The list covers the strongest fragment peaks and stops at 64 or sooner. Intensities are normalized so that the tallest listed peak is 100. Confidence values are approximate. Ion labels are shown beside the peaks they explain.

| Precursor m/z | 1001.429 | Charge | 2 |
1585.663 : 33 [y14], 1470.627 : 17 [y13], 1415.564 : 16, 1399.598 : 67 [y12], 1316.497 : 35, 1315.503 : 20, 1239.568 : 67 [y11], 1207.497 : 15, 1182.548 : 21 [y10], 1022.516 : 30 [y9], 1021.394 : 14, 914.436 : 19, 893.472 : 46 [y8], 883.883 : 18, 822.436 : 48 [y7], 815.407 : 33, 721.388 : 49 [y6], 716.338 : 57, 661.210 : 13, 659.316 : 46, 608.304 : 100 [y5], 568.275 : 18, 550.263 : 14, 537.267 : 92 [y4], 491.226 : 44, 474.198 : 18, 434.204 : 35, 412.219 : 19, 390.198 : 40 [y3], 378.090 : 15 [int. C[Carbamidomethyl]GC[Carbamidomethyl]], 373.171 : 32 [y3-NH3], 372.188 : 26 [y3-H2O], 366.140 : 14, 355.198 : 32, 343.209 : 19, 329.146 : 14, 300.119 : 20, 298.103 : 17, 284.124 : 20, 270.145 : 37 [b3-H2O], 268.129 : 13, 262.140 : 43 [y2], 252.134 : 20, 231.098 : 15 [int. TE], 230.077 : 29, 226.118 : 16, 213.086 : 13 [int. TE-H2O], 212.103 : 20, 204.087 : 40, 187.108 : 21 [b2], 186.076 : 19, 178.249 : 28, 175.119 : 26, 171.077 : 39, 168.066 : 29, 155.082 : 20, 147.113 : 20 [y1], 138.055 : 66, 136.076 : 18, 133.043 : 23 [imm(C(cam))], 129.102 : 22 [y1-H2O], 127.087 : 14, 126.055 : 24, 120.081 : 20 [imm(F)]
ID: VSTEDAC[Carbamidomethyl]GC[Carbamidomethyl]EATLAFQDK
Certainty: very high
Theoretical neutral mass: 2000.8456 Da; Matched intensity: 48%; Cleavages seen: 15 of 17; Protein match: Matrilin-3 (MATN3, O15232); Residues: 440-457; Neutral mass: 2000.843 Da; Residues the ladder does not order: V1-S2, T3-E4

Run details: Sample from Homo sapiens. Spatial proteomics of human lumbar intervertebral discs from a young and an aged cadaver, sampling 11 locations (outer and inner annulus fibrosus, nucleus pulposus and transition zone) across three disc levels to build a reference proteome and describe age-related changes. Conditions of this sample: material: intervertebral disc; extract: 4M guanidine hydrochloride extract, tryptic peptides; fraction: high pH reversed-phase fraction 2. The proteins were cleaved with trypsin. MS instrument: Orbitrap Fusion Lumos | fragmentation: HCD.